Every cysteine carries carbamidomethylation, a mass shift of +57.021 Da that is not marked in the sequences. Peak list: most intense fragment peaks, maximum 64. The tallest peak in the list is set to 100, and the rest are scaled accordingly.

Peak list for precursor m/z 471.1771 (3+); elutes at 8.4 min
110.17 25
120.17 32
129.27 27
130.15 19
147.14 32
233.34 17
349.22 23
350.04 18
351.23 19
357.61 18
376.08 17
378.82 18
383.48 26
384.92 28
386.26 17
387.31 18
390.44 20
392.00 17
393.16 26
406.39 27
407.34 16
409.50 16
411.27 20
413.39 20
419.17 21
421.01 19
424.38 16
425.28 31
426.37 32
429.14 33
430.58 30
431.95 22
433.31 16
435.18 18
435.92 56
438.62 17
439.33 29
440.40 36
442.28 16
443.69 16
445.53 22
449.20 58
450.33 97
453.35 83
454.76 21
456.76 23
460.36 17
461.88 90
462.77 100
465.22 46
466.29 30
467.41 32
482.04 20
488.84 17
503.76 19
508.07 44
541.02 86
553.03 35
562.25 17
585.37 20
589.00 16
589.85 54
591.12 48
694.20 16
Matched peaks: 482.04: y_3 +CM(ox)R, 585.37: b_4, 357.61: b_5++ +E
Top hit: EYYEEESCM(ox)R, good
Modifications: oxidation on M9
Chemical formula: C57H82N14O24S2
Precursor error: +1.9 ppm
Protein: Monoacylglycerol lipase ABHD2 (Abhd2, Q9QXM0)
Position in protein: 319-328
Precursor neutral mass: 1410.509 Da
Order taken from the database: E1-E4, E6-S7, C8-R10

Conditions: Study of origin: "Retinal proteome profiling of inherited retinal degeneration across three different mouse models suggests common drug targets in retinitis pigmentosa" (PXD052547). The specimen is from Mus musculus. Conditions of this sample: material: retina; genotype: RhoP23H/WT heterozygous; health: retinitis pigmentosa model (autosomal dominant). Cleaved with trypsin. MS instrument: Orbitrap Fusion Lumos | fragmentation: HCD. Expect fragment mass errors of up to 0.5 m/z.